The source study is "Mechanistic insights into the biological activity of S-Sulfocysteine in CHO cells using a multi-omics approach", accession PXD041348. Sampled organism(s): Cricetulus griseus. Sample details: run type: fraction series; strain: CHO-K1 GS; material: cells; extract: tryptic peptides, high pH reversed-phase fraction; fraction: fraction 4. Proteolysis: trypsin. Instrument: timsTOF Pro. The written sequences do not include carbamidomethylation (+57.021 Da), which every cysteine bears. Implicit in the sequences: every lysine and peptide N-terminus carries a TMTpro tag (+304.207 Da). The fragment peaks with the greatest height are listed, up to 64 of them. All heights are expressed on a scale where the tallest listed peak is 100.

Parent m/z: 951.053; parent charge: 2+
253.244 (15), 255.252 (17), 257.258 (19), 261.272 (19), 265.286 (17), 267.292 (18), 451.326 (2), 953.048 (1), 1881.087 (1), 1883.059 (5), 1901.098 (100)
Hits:
1. LSLGSGSCSAIIK | toss-up, 60%
Fragment assignments:
- 451.326: y1
- 1901.098: precursor